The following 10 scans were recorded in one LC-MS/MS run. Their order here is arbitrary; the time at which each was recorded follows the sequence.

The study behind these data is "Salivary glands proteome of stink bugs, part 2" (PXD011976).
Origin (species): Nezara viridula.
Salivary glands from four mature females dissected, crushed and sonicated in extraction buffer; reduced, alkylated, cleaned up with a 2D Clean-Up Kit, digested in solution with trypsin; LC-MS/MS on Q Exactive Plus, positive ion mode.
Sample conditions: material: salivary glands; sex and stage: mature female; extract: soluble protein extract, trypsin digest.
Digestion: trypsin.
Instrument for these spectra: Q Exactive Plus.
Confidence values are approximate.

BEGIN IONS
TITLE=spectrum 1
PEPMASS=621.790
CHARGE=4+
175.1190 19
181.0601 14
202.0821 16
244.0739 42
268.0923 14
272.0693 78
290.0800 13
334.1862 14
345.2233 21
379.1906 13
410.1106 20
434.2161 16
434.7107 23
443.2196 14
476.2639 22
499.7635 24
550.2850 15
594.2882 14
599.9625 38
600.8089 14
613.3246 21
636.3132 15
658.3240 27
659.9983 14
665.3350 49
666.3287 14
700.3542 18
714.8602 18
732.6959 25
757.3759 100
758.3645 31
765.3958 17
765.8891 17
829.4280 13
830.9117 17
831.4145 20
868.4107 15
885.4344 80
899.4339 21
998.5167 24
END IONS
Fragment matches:
175.1190,y1 +R
345.2233,y3 +GI
476.2639,y4 +M
613.3246,y5 +H
700.3542,y6 +S
757.3759,y7 +G
379.1906,y7²⁺
885.4344,y8 +Q
443.2196,y8²⁺
998.5167,y9 +L
499.7635,y9²⁺
550.2850,y10²⁺ +T
600.8089,y11²⁺ +T
658.3240,y12²⁺ +D
714.8602,y13²⁺ +L
765.3958,y14²⁺ +T
830.9117,y15²⁺ +M
899.4339,y16²⁺ +H
599.9625,y16³⁺
665.3350,y18³⁺ +PV
290.0800,b2 +EC[Carbamidomethyl]
868.4107,y8-NH3
434.2161,y8-H2O²⁺
434.7107,y8-NH3²⁺
272.0693,b2-H2O
202.0821,internal-SN
334.1862,internal-PVH
831.4145,y15²⁺ 13C
First choice: EC[Carbamidomethyl]SNPVHMTLDTTLQGSHMGIR
Probability correct: 0.99
Recorded at 34.9 min

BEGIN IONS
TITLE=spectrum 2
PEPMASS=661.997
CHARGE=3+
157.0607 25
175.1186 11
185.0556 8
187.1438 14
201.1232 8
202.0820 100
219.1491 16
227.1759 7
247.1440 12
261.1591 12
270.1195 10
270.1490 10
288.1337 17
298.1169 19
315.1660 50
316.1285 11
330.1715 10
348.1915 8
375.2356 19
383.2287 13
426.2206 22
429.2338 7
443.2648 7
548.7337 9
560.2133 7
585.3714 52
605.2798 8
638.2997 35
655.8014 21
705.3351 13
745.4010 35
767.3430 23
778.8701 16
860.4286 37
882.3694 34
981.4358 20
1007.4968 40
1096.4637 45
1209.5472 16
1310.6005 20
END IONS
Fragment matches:
175.1186,y1 +R
426.2206,y3 +HN
638.2997,y5 +PD
767.3430,y6 +E
882.3694,y7 +D
981.4358,y8 +V
1096.4637,y9 +D
548.7337,y9²⁺
1209.5472,y10 +I
605.2798,y10²⁺
1310.6005,y11 +T
655.8014,y11²⁺
705.3351,y12²⁺ +V
778.8701,y13²⁺ +F
202.0820,b2 +SN
315.1660,b3 +L
185.0556,b2-NH3
201.1232,internal-VT
219.1491,internal-FV-CO
227.1759,internal-LL
247.1440,internal-FV
261.1591,internal-LF
348.1915,internal-FVT
429.2338,internal-VTID
First choice: SNLLFVTIDVDEPDHNR
Probability correct: 0.99
Recorded at 44.5 min

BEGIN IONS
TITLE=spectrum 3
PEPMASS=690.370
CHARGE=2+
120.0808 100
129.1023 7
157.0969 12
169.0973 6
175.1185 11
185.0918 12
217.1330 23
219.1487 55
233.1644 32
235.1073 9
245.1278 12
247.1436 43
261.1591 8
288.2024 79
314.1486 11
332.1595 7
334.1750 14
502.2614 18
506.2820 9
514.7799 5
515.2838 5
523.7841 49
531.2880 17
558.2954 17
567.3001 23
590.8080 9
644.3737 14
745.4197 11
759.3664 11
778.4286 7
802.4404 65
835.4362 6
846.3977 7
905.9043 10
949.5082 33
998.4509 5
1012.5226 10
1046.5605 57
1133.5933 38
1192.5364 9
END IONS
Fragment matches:
175.1185,y1 +R
288.2024,y2 +I
531.2880,y4 +QD
644.3737,y5 +I
745.4197,y6 +T
802.4404,y7 +G
949.5082,y8 +F
1046.5605,y9 +P
523.7841,y9²⁺
1133.5933,y10 +S
567.3001,y10²⁺
247.1436,b2 +VF
334.1750,b3 +S
514.7799,y9-H2O²⁺
558.2954,y10-H2O²⁺
219.1487,a2
157.0969,internal-SP-CO
185.0918,internal-SP
217.1330,internal-PF-CO
235.1073,internal-FS
245.1278,internal-PF
314.1486,internal-FSP-H2O
332.1595,internal-FSP
120.0808,F immonium
515.2838,y9-H2O²⁺ 13C
First choice: VFSPFGTIQDIR
Probability correct: 0.99
Recorded at 45.9 min

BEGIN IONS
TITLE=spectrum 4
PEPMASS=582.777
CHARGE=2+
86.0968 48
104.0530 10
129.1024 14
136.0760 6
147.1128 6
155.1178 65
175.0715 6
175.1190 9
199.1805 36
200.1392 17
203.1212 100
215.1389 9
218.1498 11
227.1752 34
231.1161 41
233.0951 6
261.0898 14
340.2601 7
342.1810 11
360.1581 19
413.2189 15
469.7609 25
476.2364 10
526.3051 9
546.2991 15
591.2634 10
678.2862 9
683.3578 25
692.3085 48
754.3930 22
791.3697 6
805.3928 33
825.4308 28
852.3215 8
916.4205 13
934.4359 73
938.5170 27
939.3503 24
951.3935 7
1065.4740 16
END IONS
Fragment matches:
147.1128,y1 +K
218.1498,y2 +A
476.2364,y4 +EE
591.2634,y5 +D
692.3085,y6 +T
805.3928,y7 +I
934.4359,y8 +E
1065.4740,y9 +M
231.1161,b2 +VM
360.1581,b3 +E
129.1024,y1-H2O
200.1392,y2-H2O
916.4205,y8-H2O
203.1212,a2
215.1389,internal-IT
233.0951,internal-ME-CO
261.0898,internal-ME
86.0968,L/I immonium
104.0530,M immonium
First choice: VMEITDEEAK
Probability correct: 0.99
Recorded at 20.0 min

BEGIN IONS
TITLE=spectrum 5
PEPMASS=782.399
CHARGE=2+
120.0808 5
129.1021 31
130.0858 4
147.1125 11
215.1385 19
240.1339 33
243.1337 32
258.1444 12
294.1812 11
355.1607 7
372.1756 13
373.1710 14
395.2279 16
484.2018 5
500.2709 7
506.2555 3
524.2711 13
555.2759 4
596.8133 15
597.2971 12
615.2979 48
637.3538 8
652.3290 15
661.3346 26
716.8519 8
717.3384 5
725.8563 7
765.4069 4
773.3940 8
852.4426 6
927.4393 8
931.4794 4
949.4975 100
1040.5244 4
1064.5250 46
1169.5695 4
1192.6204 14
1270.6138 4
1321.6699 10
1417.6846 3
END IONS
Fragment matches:
147.1125,y1 +K
294.1812,y2 +F
395.2279,y3 +T
524.2711,y4 +E
637.3538,y5 +I
765.4069,y6 +Q
852.4426,y7 +S
949.4975,y8 +P
1064.5250,y9 +D
1192.6204,y10 +K
596.8133,y10²⁺
1321.6699,y11 +E
661.3346,y11²⁺
725.8563,y12²⁺ +E
243.1337,b2 +LE
372.1756,b3 +E
500.2709,b4 +K
615.2979,b5 +D
927.4393,b8 +PSQ
1040.5244,b9 +I
1169.5695,b10 +E
1270.6138,b11 +T
1417.6846,b12 +F
129.1021,y1-H2O
130.0858,y1-NH3
506.2555,y4-H2O
931.4794,y8-H2O
652.3290,y11-H2O²⁺
716.8519,y12-H2O²⁺
717.3384,y12-NH3²⁺
215.1385,a2
773.3940,precursor-H2O²⁺
240.1339,internal-EK-H2O
258.1444,internal-EK
355.1607,internal-EKD-H2O
373.1710,internal-EKD
555.2759,internal-PSQIE
120.0808,F immonium
First choice: LEEKDPSQIETFK
Probability correct: 0.99
Recorded at 22.8 min

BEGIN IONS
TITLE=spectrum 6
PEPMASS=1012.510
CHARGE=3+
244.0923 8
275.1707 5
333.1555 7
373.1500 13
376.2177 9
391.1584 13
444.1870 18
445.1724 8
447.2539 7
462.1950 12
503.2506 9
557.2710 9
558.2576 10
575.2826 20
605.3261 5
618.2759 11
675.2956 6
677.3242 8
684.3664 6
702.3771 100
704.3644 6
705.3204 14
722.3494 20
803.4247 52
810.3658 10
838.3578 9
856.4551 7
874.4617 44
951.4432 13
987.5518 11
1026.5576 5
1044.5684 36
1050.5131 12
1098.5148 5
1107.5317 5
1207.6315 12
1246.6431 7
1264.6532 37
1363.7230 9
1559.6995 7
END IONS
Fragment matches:
275.1707,y3 +AGK
376.2177,y4 +T
447.2539,y5 +A
605.3261,y7 +GT
702.3771,y8 +P
803.4247,y9 +T
874.4617,y10 +A
987.5518,y11 +L
1044.5684,y12 +G
1207.6315,y13 +Y
1264.6532,y14 +G
1363.7230,y15 +V
244.0923,b2 +EN
391.1584,b3 +F
462.1950,b4 +A
575.2826,b5 +L
722.3494,b6 +F
1559.6995,b13
684.3664,y8-H2O
856.4551,y10-H2O
1026.5576,y12-H2O
1246.6431,y14-H2O
373.1500,b3-H2O
444.1870,b4-H2O
445.1724,b4-NH3
557.2710,b5-H2O
558.2576,b5-NH3
705.3204,b6-NH3
333.1555,internal-NFA
503.2506,internal-PLYE
618.2759,internal-PLYED
675.2956,internal-PLYEDG
First choice: ENFALFPLYEDGYLVGYGLATPGTATAGK
Probability correct: 0.99
Recorded at 62.0 min

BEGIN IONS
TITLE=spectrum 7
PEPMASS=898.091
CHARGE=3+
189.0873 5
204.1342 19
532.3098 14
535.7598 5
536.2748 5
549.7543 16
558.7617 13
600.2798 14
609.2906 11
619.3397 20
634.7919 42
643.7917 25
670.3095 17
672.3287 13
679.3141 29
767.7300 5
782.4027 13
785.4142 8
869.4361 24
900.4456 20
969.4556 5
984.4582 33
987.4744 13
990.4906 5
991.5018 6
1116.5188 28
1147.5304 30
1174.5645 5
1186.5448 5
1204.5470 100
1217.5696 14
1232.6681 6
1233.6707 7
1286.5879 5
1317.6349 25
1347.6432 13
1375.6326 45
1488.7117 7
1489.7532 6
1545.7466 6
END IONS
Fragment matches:
204.1342,y2 +GK
532.3098,y5 +NTL
619.3397,y6 +S
782.4027,y7 +Y
869.4361,y8 +S
984.4582,y9 +D
1147.5304,y10 +Y
1204.5470,y11 +G
1317.6349,y12 +I
672.3287,b6
785.4142,b7 +L
900.4456,b8 +D
987.4744,b9 +S
1116.5188,b10 +E
558.7617,b10²⁺
1217.5696,b11 +T
609.2906,b11²⁺
1375.6326,b13 +SA
1488.7117,b14 +I
1545.7466,b15 +G
1186.5448,y11-H2O
969.4556,b9-H2O
549.7543,b10-H2O²⁺
600.2798,b11-H2O²⁺
1286.5879,b12-H2O
643.7917,b12-H2O²⁺
679.3141,b13-H2O²⁺
1347.6432,a13
189.0873,internal-TS
First choice: RIGETDLDSETSAIGYDSYSNTLGK
Probability correct: 0.99
Recorded at 35.1 min

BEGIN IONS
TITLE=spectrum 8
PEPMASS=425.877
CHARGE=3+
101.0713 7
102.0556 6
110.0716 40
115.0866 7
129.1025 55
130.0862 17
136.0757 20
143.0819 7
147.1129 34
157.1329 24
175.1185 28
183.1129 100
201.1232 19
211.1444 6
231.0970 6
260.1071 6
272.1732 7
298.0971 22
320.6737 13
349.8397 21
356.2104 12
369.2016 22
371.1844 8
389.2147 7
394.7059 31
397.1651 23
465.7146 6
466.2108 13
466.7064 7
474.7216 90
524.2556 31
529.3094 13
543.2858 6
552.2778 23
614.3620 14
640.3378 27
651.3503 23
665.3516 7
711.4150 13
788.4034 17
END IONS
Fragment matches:
147.1129,y1 +K
389.2147,y3 +NQ
552.2778,y4 +Y
651.3503,y5 +V
788.4034,y6 +H
394.7059,y6²⁺
474.7216,y7²⁺ +C[Carbamidomethyl]
524.2556,y8²⁺ +V
349.8397,y8³⁺
129.1025,y1-H2O
130.0862,y1-NH3
466.2108,y7-NH3²⁺
102.0556,a1
201.1232,a2
260.1071,internal-VC[Carbamidomethyl]
298.0971,internal-C[Carbamidomethyl]H
397.1651,internal-VC[Carbamidomethyl]H
101.0713,Q immonium
110.0716,H immonium
136.0757,Y immonium
First choice: EVVC[Carbamidomethyl]HVYNQK
Probability correct: 0.99
Recorded at 13.8 min

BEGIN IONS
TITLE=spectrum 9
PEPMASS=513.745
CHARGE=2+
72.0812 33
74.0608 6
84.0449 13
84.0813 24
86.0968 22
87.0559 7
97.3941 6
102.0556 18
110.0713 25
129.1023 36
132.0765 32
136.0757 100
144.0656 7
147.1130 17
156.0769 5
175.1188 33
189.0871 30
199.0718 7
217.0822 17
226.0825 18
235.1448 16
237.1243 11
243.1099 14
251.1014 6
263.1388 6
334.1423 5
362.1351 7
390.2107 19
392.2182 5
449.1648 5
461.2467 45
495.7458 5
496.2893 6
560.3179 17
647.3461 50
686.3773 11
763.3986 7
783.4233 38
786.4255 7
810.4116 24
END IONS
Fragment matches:
175.1188,y1 +R
390.2107,y3 +SQ
461.2467,y4 +A
560.3179,y5 +V
647.3461,y6 +S
810.4116,y7 +Y
217.0822,b2 +DT
199.0718,b2-H2O
362.1351,b3-H2O
449.1648,b4-H2O
189.0871,a2
251.1014,internal-YS
72.0812,V immonium
74.0608,T immonium
84.0449,Q-NH3 immonium
136.0757,Y immonium
First choice: DTYSVASQR
Probability correct: 0.99
Recorded at 14.4 min

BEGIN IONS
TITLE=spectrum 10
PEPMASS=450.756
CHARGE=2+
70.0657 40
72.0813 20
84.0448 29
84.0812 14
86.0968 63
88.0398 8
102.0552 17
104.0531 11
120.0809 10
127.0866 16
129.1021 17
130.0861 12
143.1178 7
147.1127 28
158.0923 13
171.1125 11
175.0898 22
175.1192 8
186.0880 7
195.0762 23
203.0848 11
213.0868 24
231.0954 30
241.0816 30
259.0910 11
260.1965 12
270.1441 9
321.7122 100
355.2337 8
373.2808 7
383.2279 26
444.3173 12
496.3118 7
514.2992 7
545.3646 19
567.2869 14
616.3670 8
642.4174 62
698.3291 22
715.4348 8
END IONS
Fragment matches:
147.1127,y1 +K
260.1965,y2 +I
373.2808,y3 +L
444.3173,y4 +A
545.3646,y5 +T
642.4174,y6 +P
321.7122,y6²⁺
259.0910,b2 +EE
129.1021,y1-H2O
130.0861,y1-NH3
241.0816,b2-H2O
102.0552,a1
231.0954,a2
270.1441,internal-PTA
383.2279,internal-PTAL
496.3118,internal-PTALI
70.0657,P immonium
84.0448,E-H2O immonium
84.0812,K-NH3 immonium
86.0968,L/I immonium
First choice: EEPTALIK
Probability correct: 0.99
Recorded at 22.2 min